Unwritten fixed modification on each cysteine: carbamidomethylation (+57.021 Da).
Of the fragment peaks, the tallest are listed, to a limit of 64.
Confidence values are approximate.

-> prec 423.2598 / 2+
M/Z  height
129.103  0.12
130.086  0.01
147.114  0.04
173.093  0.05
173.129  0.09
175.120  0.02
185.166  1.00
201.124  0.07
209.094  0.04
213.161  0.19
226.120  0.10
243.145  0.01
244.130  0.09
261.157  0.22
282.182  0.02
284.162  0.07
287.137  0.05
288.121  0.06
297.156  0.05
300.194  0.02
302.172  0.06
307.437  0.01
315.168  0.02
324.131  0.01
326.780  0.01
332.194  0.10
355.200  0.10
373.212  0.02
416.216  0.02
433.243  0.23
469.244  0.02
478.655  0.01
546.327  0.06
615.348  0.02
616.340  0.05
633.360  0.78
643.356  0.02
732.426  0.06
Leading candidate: LVSITANK
Certainty: confident
PTMs: none
Formula: C37H68N10O12
Monoisotopic mass: 844.5018 Da
Error: +3.8 ppm
Intensity explained: 88%
Bond coverage: 7 of 7
Source protein: Serine hydroxymethyltransferase, mitochondrial (SHMT2, P34897)
Position in protein: 402-409
Organism: Homo sapiens
Residues the ladder does not order: none
Peak identities: 129.10 [y1-18], 130.09 [y1-17], 147.11 [y1], 173.09 [TA internal], 173.13 [SI-28 internal], 185.17 [a2], 201.12 [SI internal], 213.16 [b2], 243.15 [y2-18], 244.13 [y2-17], 261.16 [y2], 282.18 [b3-18], 284.16 [SIT-18 internal], 287.14 [TAN internal], 300.19 [b3], 302.17 [SIT internal], 315.17 [y3-17], 332.19 [y3], 373.21 [SITA internal], 416.22 [y4-17], 433.24 [y4], 546.33 [y5], 615.35 [y6-18], 616.34 [y6-17], 633.36 [y6], 732.43 [y7]

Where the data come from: Organism of origin: Homo sapiens. Spectra were acquired by HCD fragmentation.